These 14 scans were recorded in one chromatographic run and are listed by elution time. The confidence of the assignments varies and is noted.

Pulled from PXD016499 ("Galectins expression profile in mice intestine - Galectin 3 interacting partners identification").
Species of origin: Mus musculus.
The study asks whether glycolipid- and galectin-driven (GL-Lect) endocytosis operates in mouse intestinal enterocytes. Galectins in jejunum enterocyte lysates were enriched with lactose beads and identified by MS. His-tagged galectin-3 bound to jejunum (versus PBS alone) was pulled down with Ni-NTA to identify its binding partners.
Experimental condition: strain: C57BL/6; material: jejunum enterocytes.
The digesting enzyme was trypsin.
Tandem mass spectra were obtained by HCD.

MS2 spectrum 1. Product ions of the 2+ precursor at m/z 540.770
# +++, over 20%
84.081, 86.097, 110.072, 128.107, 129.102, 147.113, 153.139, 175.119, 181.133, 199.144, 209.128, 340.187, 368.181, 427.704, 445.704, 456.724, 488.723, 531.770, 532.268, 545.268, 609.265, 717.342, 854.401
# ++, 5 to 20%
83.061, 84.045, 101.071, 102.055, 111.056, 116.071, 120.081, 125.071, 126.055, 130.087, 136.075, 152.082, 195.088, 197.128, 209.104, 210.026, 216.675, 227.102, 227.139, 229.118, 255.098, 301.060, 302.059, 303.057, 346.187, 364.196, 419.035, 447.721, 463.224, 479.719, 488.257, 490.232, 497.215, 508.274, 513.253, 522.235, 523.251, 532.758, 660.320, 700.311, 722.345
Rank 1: [Acetyl]-LAHGFSNHR
Assignment confidence: 70%
Lower-ranked matches: other, 30%
Fragment annotation: 175.12 -> y1+ | 513.25 -> y4+ | 660.32 -> y5+ | 717.34 -> y6+ | 854.40 -> y7+ | 427.70 -> y7++ | 463.22 -> y8++ | 227.14 -> b2+ | 364.20 -> b3+ | 700.31 -> y6-NH3+ | 209.13 -> b2-H2O+ | 346.19 -> b3-H2O+ | 128.11 -> a1+ | 199.14 -> a2+ | 531.77 -> precursor-H2O++ | 195.09 -> internal HG | 209.10 -> internal AH | 86.10 -> immonium L/I | 110.07 -> immonium H | 120.08 -> immonium F | 532.27 -> precursor-H2O++ iso1

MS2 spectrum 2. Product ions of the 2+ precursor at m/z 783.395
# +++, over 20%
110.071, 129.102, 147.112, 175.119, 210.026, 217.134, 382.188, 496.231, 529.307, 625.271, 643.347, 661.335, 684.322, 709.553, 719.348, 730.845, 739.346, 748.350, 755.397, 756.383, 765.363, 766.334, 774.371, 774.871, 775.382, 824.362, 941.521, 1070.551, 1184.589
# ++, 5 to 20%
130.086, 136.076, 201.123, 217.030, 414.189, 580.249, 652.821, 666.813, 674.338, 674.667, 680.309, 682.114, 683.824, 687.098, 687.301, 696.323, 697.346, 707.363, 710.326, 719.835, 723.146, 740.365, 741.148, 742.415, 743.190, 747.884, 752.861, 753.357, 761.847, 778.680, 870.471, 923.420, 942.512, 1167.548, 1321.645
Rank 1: [Delta:H(2)C(2)]-AFHNEAQVNPERK
Assignment confidence: 65%
Lower-ranked matches: other, 35%
Fragment annotation: 147.11 -> y1+ | 529.31 -> y4+ | 643.35 -> y5+ | 742.42 -> y6+ | 870.47 -> y7+ | 941.52 -> y8+ | 1070.55 -> y9+ | 1184.59 -> y10+ | 1321.65 -> y11+ | 661.34 -> y11++ | 382.19 -> b3+ | 496.23 -> b4+ | 625.27 -> b5+ | 696.32 -> b6+ | 824.36 -> b7+ | 923.42 -> b8+ | 710.33 -> b12++ | 129.10 -> y1-H2O+ | 130.09 -> y1-NH3+ | 1167.55 -> y10-NH3+ | 652.82 -> y11-NH3++ | 217.13 -> a2+ | 774.37 -> precursor-H2O++ | 774.87 -> precursor-NH3++ | 110.07 -> immonium H

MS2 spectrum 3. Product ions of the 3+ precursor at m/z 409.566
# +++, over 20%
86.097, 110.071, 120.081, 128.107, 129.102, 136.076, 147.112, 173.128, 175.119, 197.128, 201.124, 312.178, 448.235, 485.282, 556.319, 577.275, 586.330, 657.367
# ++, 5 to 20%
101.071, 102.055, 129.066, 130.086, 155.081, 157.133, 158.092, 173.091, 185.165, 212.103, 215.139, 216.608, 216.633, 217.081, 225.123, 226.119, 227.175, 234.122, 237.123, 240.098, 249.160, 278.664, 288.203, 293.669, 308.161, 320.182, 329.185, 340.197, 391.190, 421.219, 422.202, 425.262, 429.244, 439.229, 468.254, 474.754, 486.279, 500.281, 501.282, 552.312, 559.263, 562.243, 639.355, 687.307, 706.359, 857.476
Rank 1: TLNRTAEPVPK via the M+1 peak
Assignment confidence: 90%
Mods: none | Order not shown by the fragments: T1-L2, E7-P10
Fragment annotation: 147.11 -> y1+ | 215.14 -> b2+ | 329.19 -> b3+ | 485.28 -> b4+ | 586.33 -> b5+ | 293.67 -> b5++ | 657.37 -> b6+ | 129.10 -> y1-H2O+ | 130.09 -> y1-NH3+ | 197.13 -> b2-H2O+ | 468.25 -> b4-NH3+ | 639.36 -> b6-H2O+ | 320.18 -> b6-H2O++ | 86.10 -> immonium L/I | 102.06 -> immonium E

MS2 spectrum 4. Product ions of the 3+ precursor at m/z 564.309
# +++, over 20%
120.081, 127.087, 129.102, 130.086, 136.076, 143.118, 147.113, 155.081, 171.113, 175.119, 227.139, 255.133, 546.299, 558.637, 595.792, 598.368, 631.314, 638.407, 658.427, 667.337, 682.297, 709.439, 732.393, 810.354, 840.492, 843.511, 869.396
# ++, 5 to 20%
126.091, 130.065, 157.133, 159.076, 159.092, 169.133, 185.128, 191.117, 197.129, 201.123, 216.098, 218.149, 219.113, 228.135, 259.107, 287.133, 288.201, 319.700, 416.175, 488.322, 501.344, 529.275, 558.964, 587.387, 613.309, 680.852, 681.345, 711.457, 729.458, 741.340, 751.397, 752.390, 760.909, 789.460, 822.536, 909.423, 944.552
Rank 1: [Acetyl]-KGPEDTAQLAHAVLAK
Assignment confidence: 90%
Mods: acetylation on the N-terminus | Order not shown by the fragments: P3-A7
Fragment annotation: 147.11 -> y1+ | 218.15 -> y2+ | 501.34 -> y5+ | 638.41 -> y6+ | 319.70 -> y6++ | 709.44 -> y7+ | 822.54 -> y8+ | 732.39 -> y14++ | 760.91 -> y15++ | 171.11 -> b1+ | 228.14 -> b2+ | 741.34 -> b7+ | 869.40 -> b8+ | 595.79 -> b11++ | 631.31 -> b12++ | 680.85 -> b13++ | 129.10 -> y1-H2O+ | 130.09 -> y1-NH3+ | 201.12 -> y2-NH3+ | 752.39 -> y15-NH3++ | 143.12 -> a1+ | 558.64 -> precursor-NH3+++ | 416.18 -> internal DTAQ

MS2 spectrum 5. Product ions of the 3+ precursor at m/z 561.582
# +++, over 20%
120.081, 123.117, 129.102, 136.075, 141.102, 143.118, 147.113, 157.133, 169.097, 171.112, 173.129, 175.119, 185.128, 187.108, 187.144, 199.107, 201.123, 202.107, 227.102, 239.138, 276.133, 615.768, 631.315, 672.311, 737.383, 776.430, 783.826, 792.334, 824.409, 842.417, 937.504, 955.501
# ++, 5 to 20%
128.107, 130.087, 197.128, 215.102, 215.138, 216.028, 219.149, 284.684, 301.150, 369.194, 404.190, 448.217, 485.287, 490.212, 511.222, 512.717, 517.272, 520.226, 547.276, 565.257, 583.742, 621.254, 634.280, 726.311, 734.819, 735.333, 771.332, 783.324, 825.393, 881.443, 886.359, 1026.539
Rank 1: VDNLSDEGALNINDR plus a calcium ion in place of two protons (+37.947 Da), site not determined
Assignment confidence: 90%
Fragment annotation: 175.12 -> y1+ | 404.19 -> y3+ | 517.27 -> y4+ | 631.32 -> y5+ | 520.23 -> y9++ | 621.25 -> y11++ | 734.82 -> y13++ | 490.21 -> y13+++ | 792.33 -> y14++ | 215.10 -> b2+ | 511.22 -> y9-H2O++ | 726.31 -> y13-NH3++ | 783.32 -> y14-H2O++ | 783.83 -> y14-NH3++ | 187.11 -> a2+ | 301.15 -> a3+

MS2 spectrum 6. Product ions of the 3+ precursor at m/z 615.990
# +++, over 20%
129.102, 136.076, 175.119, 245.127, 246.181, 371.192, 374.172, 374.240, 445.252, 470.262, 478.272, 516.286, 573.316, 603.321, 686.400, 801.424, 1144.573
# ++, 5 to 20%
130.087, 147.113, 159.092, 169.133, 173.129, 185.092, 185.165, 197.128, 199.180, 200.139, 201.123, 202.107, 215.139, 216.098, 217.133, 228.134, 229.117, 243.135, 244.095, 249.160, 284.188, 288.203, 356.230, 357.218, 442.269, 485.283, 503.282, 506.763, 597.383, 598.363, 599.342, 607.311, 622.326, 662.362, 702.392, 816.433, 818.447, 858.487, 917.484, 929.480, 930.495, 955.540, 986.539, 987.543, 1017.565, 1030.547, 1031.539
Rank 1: [Acetyl]-RNFILDQTNVSAAAQR
Assignment confidence: 50%
Lower-ranked matches: other, 50%
Fragment annotation: 175.12 -> y1+ | 445.25 -> y4+ | 516.29 -> y5+ | 603.32 -> y6+ | 702.39 -> y7+ | 816.43 -> y8+ | 917.48 -> y9+ | 573.32 -> b4+ | 686.40 -> b5+ | 801.42 -> b6+ | 929.48 -> b7+ | 1144.57 -> b9+ | 622.33 -> b10++ | 506.76 -> b8-H2O++ | 470.26 -> internal ILDQ

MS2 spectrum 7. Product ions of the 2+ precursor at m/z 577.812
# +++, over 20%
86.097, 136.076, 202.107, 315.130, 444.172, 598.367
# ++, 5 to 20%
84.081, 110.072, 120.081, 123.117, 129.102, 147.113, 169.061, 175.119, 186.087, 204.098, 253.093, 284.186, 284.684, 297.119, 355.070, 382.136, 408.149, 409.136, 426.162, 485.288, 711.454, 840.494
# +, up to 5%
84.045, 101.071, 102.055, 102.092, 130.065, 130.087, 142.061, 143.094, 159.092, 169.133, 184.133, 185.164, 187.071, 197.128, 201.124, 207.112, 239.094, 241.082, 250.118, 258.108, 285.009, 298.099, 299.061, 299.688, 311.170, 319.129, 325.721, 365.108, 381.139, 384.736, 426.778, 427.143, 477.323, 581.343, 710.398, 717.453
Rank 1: [Formyl]-TGQEIPVNLR
Assignment confidence: 80%
Lower-ranked matches: other, 20%
Fragment annotation: 175.12 -> y1+ | 598.37 -> y5+ | 299.69 -> y5++ | 711.45 -> y6+ | 840.49 -> y7+ | 187.07 -> b2+ | 315.13 -> b3+ | 444.17 -> b4+ | 581.34 -> y5-NH3+ | 169.06 -> b2-H2O+ | 297.12 -> b3-H2O+ | 426.16 -> b4-H2O+ | 427.14 -> b4-NH3+ | 102.06 -> a1+ | 169.13 -> internal PV-CO | 186.09 -> internal GQ | 197.13 -> internal PV | 258.11 -> internal QE | 311.17 -> internal PVN | 84.05 -> immonium E-H2O | 86.10 -> immonium L/I | 101.07 -> immonium Q

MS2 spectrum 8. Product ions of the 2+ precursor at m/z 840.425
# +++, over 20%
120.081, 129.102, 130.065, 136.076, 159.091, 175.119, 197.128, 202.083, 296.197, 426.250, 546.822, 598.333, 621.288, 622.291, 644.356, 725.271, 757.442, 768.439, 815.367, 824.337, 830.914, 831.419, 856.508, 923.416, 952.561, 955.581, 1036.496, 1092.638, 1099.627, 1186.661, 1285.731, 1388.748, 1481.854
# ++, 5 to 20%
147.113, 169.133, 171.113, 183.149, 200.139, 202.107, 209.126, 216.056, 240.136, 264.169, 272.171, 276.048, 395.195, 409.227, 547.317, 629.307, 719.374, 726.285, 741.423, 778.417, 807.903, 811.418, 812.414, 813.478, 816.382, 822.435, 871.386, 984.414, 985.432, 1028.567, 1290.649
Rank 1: [Acetyl]-AEDTEHVVIPVC[Carbamidomethyl]LR
Assignment confidence: 80%
Lower-ranked matches: other, 20%
Fragment annotation: 175.12 -> y1+ | 644.36 -> y5+ | 757.44 -> y6+ | 856.51 -> y7+ | 955.58 -> y8+ | 1092.64 -> y9+ | 546.82 -> y9++ | 719.37 -> y12++ | 725.27 -> b6+ | 824.34 -> b7+ | 923.42 -> b8+ | 1036.50 -> b9+ | 831.42 -> precursor-H2O++

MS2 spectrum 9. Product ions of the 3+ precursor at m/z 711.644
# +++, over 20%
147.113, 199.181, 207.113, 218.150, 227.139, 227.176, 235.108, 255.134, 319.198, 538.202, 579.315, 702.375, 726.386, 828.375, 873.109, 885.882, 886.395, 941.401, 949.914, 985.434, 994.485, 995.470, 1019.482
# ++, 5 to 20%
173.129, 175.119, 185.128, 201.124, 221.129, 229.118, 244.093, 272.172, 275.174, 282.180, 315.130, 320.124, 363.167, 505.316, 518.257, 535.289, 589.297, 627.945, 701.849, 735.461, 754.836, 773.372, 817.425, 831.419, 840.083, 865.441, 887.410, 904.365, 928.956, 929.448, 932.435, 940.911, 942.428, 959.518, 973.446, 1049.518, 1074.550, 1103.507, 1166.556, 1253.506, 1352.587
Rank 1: YAQDFGVVEESC[Carbamidomethyl]FPYTAK + a sodium ion in place of a proton (+21.982 Da) (site open)
Assignment confidence: 90%
Fragment annotation: 147.11 -> y1+ | 218.15 -> y2+ | 319.20 -> y3+ | 579.32 -> y5+ | 726.39 -> y6+ | 973.45 -> y8+ | 1253.51 -> y10+ | 1352.59 -> y11+ | 754.84 -> y13++ | 828.38 -> y14++ | 885.88 -> y15++ | 949.91 -> y16++ | 985.43 -> y17++ | 235.11 -> b2+ | 363.17 -> b3+ | 201.12 -> y2-NH3+ | 940.91 -> y16-H2O++ | 941.40 -> y16-NH3++ | 207.11 -> a2+ | 244.09 -> internal QD | 315.13 -> internal AQD | 320.12 -> internal DFG

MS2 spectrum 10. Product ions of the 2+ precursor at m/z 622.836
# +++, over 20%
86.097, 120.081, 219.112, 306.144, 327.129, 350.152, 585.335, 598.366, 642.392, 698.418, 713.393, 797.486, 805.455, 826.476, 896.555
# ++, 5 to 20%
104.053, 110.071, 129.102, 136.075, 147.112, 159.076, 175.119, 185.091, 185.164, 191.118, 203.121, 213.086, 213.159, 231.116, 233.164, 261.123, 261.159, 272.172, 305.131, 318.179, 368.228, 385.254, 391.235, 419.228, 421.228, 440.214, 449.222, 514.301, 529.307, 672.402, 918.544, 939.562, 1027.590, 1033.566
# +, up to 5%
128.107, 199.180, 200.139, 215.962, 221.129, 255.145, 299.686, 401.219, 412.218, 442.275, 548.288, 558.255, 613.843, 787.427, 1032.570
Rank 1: [Delta:H(2)C(2)]-DANLYISGLPR
Assignment confidence: 90%
Mods: an acetaldehyde adduct on the N-terminus | Order not shown by the fragments: D1-A2
Fragment annotation: 175.12 -> y1+ | 272.17 -> y2+ | 385.25 -> y3+ | 442.28 -> y4+ | 529.31 -> y5+ | 642.39 -> y6+ | 805.46 -> y7+ | 918.54 -> y8+ | 213.09 -> b2+ | 327.13 -> b3+ | 440.21 -> b4+ | 255.15 -> y2-NH3+ | 368.23 -> y3-NH3+ | 185.09 -> a2+ | 412.22 -> a4+ | 86.10 -> immonium L/I | 136.08 -> immonium Y

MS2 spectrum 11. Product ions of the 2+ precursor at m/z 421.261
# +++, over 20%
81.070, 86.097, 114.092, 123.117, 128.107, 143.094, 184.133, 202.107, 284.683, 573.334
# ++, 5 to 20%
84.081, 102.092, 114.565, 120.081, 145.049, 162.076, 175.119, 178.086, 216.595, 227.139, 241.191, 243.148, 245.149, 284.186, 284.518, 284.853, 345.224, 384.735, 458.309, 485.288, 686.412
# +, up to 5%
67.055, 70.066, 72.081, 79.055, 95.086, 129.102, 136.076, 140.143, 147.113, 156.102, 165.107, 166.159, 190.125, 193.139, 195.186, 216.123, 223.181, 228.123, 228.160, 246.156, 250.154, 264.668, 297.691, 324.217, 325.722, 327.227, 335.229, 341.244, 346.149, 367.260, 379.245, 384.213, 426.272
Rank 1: [Acetyl]-LLDIVAR
Assignment confidence: 75%
Lower-ranked matches: other, 25%
Fragment annotation: 175.12 -> y1+ | 246.16 -> y2+ | 345.22 -> y3+ | 458.31 -> y4+ | 573.33 -> y5+ | 686.41 -> y6+ | 156.10 -> b1+ | 384.21 -> b3+ | 128.11 -> a1+ | 241.19 -> a2+ | 72.08 -> immonium V | 86.10 -> immonium L/I

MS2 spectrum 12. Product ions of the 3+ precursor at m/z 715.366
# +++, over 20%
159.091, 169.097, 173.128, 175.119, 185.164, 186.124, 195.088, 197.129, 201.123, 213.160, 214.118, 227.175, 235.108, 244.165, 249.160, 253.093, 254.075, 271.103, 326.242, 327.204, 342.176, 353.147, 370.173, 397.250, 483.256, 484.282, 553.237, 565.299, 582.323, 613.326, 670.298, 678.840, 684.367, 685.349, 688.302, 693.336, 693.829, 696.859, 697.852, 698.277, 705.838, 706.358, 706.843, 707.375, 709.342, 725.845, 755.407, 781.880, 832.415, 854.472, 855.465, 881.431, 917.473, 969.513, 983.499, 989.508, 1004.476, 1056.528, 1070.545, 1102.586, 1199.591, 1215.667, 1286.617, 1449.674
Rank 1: [Acetyl]-NNVLVLYSESEVAAESHLK
Assignment confidence: 75%
Lower-ranked matches: other, 25%
Fragment annotation: 397.25 -> y3+ | 484.28 -> y4+ | 613.33 -> y5+ | 684.37 -> y6+ | 755.41 -> y7+ | 854.47 -> y8+ | 983.50 -> y9+ | 1070.55 -> y10+ | 1199.59 -> y11+ | 1286.62 -> y12+ | 1449.67 -> y13+ | 781.88 -> y14++ | 271.10 -> b2+ | 370.17 -> b3+ | 483.26 -> b4+ | 582.32 -> b5+ | 253.09 -> b2-H2O+ | 254.08 -> b2-NH3+ | 353.15 -> b3-NH3+ | 565.30 -> b5-NH3+ | 1056.53 -> b9-H2O+ | 342.18 -> a3+ | 326.24 -> internal LVL | 327.20 -> internal NVL

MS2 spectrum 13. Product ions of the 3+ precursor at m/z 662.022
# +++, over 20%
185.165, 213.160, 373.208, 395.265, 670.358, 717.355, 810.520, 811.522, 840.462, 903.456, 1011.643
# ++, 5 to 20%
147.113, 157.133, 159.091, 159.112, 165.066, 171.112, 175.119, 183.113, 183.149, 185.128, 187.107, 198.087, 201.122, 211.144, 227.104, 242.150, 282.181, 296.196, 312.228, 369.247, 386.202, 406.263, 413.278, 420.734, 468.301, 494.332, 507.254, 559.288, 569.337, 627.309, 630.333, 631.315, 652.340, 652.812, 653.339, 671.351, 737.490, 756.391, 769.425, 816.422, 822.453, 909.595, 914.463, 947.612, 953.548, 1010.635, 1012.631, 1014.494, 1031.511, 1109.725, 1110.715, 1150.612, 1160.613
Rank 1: [Acetyl]-KLAEWVAIQSVSAWPEK
Assignment confidence: 85%
Lower-ranked matches: other, 15%
Mods: acetylation on the N-terminus | Order not shown by the fragments: L2-W5, S12-A13, P15-E16
Fragment annotation: 147.11 -> y1+ | 373.21 -> y3+ | 187.11 -> y3++ | 559.29 -> y4+ | 717.36 -> y6+ | 816.42 -> y7+ | 903.46 -> y8+ | 1031.51 -> y9+ | 171.11 -> b1+ | 670.36 -> b5+ | 769.43 -> b6+ | 840.46 -> b7+ | 420.73 -> b7++ | 953.55 -> b8+ | 1014.49 -> y9-NH3+ | 507.25 -> y9-H2O++ | 652.34 -> b5-H2O+ | 822.45 -> b7-H2O+ | 1150.61 -> b10-H2O+ | 159.09 -> immonium W

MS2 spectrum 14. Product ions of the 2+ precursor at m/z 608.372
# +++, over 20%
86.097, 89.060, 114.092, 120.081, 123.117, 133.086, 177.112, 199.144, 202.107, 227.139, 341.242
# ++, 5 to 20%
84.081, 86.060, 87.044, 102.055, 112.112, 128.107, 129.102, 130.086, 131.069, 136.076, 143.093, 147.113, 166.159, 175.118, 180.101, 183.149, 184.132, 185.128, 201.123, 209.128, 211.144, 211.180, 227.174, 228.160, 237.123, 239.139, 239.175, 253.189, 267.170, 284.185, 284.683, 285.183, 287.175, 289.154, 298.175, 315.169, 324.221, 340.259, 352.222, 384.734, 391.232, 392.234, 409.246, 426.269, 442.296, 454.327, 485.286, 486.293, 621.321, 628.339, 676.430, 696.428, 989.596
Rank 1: [Acetyl]-ALAELFGLLVK
Assignment confidence: 35%
Lower-ranked matches: other, 65%
Fragment annotation: 147.11 -> y1+ | 676.43 -> y6+ | 989.60 -> y9+ | 227.14 -> b2+ | 298.18 -> b3+ | 129.10 -> y1-H2O+ | 130.09 -> y1-NH3+ | 486.29 -> y9-H2O++ | 209.13 -> b2-H2O+ | 86.06 -> a1+ | 199.14 -> a2+ | 84.08 -> immonium K-NH3 | 86.10 -> immonium L/I | 102.06 -> immonium E | 120.08 -> immonium F